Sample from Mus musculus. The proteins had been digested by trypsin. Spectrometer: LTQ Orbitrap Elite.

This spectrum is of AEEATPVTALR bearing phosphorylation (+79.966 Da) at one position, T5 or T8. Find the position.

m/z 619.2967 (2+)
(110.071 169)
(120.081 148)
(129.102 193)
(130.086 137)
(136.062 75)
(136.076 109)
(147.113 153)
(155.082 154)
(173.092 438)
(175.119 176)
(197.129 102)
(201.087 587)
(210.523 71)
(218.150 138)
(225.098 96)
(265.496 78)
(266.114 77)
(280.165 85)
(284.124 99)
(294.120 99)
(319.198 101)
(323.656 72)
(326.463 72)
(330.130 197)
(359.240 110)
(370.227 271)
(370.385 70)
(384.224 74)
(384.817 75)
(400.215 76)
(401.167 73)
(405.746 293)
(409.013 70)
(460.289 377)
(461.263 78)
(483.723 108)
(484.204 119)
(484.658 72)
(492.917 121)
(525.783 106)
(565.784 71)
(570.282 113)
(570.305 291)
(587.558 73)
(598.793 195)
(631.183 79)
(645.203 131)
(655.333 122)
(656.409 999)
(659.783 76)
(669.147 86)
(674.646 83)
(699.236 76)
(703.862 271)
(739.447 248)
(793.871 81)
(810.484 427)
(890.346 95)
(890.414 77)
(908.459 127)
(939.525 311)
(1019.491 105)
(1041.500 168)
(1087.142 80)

site: T5 | peptide: AEEAT(ph)PVTALR. The site that agrees with y4 at 460.289 and y6 at 656.409 is T5 and not T8.

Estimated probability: 0.99
Interpreted peaks:
173.092 a2
175.119 y1
197.129 internal PV
201.087 b2
330.130 b3
359.240 y3
370.227 y7-H3PO4²⁺
401.167 b4
405.746 y8-H3PO4²⁺
460.289 y4
484.204 b5-H3PO4
570.305 prec-H3PO4²⁺
656.409 y6
739.447 y7-H3PO4
810.484 y8-H3PO4
908.459 y8
939.525 y9-H3PO4
1019.491 y9-H2O